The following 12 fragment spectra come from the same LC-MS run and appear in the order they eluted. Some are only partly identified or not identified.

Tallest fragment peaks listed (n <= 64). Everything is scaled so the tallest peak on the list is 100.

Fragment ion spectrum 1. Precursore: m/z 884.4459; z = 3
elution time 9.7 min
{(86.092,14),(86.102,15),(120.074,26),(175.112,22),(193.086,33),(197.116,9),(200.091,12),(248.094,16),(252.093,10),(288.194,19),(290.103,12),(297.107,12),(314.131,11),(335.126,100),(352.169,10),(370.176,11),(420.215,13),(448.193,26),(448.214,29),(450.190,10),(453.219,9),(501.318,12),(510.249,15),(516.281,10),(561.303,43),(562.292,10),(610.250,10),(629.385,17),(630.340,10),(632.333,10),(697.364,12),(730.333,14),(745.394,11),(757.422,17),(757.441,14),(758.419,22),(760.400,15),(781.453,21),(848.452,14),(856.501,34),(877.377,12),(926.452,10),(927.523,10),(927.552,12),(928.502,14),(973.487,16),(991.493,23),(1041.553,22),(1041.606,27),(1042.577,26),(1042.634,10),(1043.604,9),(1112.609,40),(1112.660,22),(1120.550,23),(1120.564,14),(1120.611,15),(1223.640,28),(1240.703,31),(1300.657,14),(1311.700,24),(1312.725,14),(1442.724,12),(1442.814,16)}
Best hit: [Carbamidomethyl]-YNILAQSGSFAMAQANAVQQNVLR
Reliability: 75%
Assigned peaks: b3 at 448.214; y4 at 501.318; b4 at 561.303; y5 at 629.385; b5 at 632.333; y6 at 757.422; b6 at 760.400; y7 at 856.501; y8 at 927.523; b9-H2O at 973.487; b9 at 991.493; y10 at 1112.609; b10-H2O at 1120.550; y11-NH3 at 1223.640; y12 at 1311.700

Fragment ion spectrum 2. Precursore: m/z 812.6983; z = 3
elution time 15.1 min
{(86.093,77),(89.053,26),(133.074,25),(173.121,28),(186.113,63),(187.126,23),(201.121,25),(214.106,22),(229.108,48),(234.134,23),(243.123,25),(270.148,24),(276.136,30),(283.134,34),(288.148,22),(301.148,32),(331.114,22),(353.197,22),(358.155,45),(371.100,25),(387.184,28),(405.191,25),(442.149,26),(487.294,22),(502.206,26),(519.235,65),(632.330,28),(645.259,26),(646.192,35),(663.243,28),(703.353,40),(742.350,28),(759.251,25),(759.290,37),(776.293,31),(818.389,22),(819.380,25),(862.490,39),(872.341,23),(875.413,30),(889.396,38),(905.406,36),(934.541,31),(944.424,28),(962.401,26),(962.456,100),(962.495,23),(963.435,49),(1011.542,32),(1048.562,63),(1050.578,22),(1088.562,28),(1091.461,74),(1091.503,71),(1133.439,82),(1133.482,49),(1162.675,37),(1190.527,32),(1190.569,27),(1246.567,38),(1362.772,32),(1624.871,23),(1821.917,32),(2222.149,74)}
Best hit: MDGDVAILEDIVEESDALNEEK selected as M+2
Reliability: 90%
Cleavages seen: 7 of 21
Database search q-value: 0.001
Assigned peaks: immonium L/I at 86.093; y3-H2O at 387.184; y3 at 405.191; y4-NH3 at 502.206; y4 at 519.235; y5 at 632.330; y6 at 703.353; y7 at 818.389; y8 at 905.406; b9 at 944.424

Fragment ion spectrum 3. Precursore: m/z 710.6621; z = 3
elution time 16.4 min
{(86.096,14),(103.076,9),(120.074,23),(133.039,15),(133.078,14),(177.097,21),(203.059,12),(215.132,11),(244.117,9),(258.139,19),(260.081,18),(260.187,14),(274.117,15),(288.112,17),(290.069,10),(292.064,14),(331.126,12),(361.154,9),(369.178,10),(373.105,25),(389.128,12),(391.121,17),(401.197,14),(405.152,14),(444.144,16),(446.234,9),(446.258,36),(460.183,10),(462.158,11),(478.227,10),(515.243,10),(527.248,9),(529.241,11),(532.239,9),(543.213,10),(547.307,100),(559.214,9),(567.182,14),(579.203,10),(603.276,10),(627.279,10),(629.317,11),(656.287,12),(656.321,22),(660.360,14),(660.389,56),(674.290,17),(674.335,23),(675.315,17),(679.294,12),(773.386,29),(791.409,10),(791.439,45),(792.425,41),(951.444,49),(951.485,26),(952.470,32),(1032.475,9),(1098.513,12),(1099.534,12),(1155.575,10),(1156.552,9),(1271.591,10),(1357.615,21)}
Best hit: VAC[Carbamidomethyl]ETLVSN[Deamidated]GFC[Carbamidomethyl]MITGELK
Reliability: 80%
Assigned peaks: immonium L/I at 86.096; y4 at 446.258; b4 at 460.183; b5-H2O at 543.213; y5 at 547.307; y11-NH3++ at 627.279; y6 at 660.389; b7 at 773.386; y7 at 791.439; b10 at 1032.475; y9 at 1098.513; y10 at 1155.575; y12 at 1357.615

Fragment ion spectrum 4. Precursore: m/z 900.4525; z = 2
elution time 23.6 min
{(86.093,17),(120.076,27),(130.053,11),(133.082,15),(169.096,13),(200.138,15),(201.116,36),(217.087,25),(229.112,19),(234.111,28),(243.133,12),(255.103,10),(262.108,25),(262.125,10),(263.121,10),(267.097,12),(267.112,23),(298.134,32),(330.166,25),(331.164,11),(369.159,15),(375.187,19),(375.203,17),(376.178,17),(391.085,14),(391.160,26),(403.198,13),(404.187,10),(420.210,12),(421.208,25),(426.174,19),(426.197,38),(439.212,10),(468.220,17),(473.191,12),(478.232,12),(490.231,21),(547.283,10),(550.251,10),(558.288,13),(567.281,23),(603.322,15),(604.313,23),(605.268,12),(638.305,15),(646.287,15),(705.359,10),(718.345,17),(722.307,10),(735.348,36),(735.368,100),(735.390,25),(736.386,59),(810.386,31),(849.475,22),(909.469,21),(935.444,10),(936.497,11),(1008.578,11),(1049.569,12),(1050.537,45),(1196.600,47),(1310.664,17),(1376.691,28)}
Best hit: DIFNLFNSIPAEQYK selected as M+1
Reliability: 75%
Assigned peaks: int(IFN) at 375.203; y3-NH3 at 421.208; int(PAEQ) at 426.197; b4 at 490.231; y4-NH3 at 550.251; y4 at 567.281; b5 at 603.322; y6-NH3 at 718.345; y6 at 735.368; y10 at 1196.600

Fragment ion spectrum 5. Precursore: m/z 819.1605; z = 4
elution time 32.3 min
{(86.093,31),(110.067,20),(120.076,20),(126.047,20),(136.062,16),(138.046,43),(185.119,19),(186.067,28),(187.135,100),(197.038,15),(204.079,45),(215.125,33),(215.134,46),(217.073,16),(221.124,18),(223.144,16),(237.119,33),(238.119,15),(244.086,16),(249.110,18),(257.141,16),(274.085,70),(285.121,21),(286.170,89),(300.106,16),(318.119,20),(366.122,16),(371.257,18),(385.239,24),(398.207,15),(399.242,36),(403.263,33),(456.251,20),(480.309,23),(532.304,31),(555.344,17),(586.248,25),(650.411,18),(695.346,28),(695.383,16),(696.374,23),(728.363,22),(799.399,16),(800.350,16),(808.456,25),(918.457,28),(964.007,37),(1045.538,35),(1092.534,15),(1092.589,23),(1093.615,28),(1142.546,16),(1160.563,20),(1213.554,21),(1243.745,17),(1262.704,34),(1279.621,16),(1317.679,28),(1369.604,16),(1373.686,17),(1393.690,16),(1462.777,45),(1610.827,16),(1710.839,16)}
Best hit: TIALVGLGDQDTYSETFAEGIFHIYEK[Carbamidomethyl]AK
Reliability: 30%
Assigned peaks: y3 at 403.263; b5-H2O at 480.309; y4 at 532.304; b6 at 555.344; b7-H2O at 650.411; y5 at 695.383; y11++ at 696.374; y6 at 808.456; y16++ at 964.007; y17++ at 1045.538; y8 at 1092.589; y10 at 1262.704; y12 at 1462.777

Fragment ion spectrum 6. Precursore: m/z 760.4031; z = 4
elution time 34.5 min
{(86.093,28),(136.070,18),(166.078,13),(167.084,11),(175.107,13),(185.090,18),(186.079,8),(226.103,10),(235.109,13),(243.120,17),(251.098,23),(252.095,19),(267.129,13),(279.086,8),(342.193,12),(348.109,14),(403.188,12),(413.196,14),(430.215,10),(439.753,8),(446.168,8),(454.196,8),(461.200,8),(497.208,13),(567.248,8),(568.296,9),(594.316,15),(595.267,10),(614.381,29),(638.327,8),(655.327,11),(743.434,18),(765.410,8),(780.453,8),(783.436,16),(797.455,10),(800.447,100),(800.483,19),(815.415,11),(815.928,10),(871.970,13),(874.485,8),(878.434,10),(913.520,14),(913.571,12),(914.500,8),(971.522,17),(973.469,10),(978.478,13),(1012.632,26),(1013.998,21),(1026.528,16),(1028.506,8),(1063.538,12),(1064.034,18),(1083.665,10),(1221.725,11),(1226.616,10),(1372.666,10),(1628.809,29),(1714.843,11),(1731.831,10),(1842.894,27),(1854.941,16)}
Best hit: SPLDNKPFEEYLH[Carbamidomethyl]SQIAVIGENILVR
Reliability: 25%
Also possible: SPLDNKPFEE[Carbamidomethyl]YLHSQIAVIGENILVR (10%)
Assigned peaks, assuming the first: b2-H2O at 167.084; b2 at 185.090; b4 at 413.196; y6 at 743.434; y7-NH3 at 783.436; y7 at 800.447; b16++ at 978.478; y9 at 1012.632; b17++ at 1013.998; b9 at 1028.506; b18++ at 1063.538; b18++ M+1 at 1064.034; y10 at 1083.665; b15 at 1842.894

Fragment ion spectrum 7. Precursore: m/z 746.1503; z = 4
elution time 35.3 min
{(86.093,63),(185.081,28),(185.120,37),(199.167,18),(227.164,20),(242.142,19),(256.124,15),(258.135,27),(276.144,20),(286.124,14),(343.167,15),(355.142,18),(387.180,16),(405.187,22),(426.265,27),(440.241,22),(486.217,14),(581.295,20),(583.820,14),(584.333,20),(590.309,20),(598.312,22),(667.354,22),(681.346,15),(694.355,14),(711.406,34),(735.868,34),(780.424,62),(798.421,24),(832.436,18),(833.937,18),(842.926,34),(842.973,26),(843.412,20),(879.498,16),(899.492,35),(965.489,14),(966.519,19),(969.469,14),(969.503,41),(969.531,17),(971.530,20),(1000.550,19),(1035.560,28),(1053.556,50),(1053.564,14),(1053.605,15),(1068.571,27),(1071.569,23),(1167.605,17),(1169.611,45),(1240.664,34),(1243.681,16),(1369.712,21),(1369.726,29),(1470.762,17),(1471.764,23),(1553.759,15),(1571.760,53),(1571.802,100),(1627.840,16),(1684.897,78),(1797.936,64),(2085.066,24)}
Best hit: unknown

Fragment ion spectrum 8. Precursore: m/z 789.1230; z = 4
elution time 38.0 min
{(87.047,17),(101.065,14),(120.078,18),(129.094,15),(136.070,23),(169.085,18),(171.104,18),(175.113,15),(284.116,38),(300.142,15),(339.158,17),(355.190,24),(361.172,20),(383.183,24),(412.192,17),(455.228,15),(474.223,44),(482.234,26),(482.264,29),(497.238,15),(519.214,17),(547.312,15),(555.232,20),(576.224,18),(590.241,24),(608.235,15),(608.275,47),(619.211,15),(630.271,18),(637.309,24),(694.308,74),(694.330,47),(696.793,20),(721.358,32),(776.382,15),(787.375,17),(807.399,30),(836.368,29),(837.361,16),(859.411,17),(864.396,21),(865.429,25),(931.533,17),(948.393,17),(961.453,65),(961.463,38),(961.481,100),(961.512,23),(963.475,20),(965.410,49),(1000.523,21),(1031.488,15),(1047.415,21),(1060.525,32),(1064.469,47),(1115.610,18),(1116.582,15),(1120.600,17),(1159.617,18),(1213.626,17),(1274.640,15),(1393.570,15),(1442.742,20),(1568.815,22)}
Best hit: NPENYFAEVEQAAFTPAN[Deamidated]VVPGIGYSPDR
Reliability: 75%
Also possible: NPENYFAEVEQAAFTPANVVPGIGYSPDR selected as M+1 (15%)
Assigned peaks, assuming the first: immonium F at 120.078; y4 at 474.223; int(PAN[Deamidated]VV) at 482.264; y6 at 694.308; y7 at 807.399; b7 at 836.368; y9 at 961.481; b8 at 965.410; y10 at 1060.525; b9 at 1064.469; y11 at 1159.617; y12 at 1274.640; y14 at 1442.742

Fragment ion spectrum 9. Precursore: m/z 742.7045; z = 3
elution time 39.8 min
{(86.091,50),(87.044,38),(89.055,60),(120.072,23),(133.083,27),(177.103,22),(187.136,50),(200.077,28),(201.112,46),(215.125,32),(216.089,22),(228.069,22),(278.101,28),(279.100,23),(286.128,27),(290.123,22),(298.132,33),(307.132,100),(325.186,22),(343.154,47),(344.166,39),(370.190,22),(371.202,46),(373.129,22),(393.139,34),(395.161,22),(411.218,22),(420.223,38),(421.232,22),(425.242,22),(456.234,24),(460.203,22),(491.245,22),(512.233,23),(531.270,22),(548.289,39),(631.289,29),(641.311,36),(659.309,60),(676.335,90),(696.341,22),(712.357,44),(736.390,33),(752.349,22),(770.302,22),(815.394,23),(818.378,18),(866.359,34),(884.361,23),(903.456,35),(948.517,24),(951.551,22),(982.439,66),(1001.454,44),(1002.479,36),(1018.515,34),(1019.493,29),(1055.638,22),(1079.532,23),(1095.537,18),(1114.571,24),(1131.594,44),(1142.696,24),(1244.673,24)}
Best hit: VLEFN[Deamidated]YDVLLDNIQQIC[Carbamidomethyl]K selected as M+1
Reliability: 55%
Also possible: VLEFNYDVLLDNIQQIC[Carbamidomethyl]K selected as M+2 (15%)
Assigned peaks, assuming the first: y3 at 420.223; y4-NH3 at 531.270; y4 at 548.289; y5-NH3 at 659.309; y5 at 676.335; y7 at 903.456; y8-NH3 at 1001.454; y8 at 1018.515; y9-NH3 at 1114.571; y9 at 1131.594; y10 at 1244.673

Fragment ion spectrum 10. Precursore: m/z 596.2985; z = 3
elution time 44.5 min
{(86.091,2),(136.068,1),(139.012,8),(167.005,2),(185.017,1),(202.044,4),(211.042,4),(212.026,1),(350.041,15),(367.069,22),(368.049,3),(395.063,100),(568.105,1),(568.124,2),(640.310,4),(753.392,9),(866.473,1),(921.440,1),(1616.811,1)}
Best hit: GILN[Deamidated]GTSNYILSQMFK
Reliability: 75%
Also possible: GILNGTSN[Deamidated]YILSQMFK (15%)
Assigned peaks, assuming the first: y5 at 640.310; y6 at 753.392; y7 at 866.473; b9 at 921.440; y14 at 1616.811

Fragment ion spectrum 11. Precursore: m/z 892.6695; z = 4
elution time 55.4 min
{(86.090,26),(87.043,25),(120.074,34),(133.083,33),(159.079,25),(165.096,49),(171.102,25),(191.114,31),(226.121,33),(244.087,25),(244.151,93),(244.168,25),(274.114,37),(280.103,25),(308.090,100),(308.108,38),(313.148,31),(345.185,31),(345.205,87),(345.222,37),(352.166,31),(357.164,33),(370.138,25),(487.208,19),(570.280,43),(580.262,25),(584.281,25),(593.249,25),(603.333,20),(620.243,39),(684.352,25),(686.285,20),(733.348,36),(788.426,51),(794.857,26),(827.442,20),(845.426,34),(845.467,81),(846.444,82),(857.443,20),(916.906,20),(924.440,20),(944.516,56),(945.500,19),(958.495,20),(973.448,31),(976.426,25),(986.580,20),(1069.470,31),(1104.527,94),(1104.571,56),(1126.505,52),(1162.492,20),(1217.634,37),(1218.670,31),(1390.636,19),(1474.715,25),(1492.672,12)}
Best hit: none found

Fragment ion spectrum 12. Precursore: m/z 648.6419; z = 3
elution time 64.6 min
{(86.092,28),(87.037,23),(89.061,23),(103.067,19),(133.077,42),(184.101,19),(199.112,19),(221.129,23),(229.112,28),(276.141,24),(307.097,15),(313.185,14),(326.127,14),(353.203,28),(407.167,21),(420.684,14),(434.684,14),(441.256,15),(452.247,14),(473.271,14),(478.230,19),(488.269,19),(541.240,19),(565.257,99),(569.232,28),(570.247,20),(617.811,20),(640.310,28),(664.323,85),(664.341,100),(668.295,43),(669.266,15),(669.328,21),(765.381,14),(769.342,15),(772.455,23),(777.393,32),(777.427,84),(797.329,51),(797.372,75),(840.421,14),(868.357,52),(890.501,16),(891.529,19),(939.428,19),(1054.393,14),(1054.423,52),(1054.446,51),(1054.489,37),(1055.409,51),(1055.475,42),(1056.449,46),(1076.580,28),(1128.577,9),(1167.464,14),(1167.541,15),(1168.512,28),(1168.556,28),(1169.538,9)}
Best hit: H[Carbamidomethyl]MGWVEAADLIVSAMEK
Reliability: 45%
Also possible: [Carbamidomethyl]-HMGWVEAADLIVSAMEK (20%); HM[Carbamidomethyl]GWVEAADLIVSAMEK (5%)
Assigned peaks, assuming the first: b2 at 326.127; b7++ at 434.684; y4 at 478.230; y5 at 565.257; b4 at 569.232; y6 at 664.341; b5 at 668.295; a6 at 769.342; y7 at 777.427; b6 at 797.329; y8 at 890.501; b8 at 939.428; b9 at 1054.446; y10 at 1076.580; b10 at 1167.541

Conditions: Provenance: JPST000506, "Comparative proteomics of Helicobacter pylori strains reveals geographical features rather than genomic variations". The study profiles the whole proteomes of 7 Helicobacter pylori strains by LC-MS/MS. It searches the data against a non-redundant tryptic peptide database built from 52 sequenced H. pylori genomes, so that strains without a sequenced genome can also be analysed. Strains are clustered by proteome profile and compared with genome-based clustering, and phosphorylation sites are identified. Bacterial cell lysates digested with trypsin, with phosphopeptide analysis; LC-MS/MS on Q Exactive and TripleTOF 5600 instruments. Sample details: organism: Helicobacter pylori. The proteins were cleaved with trypsin.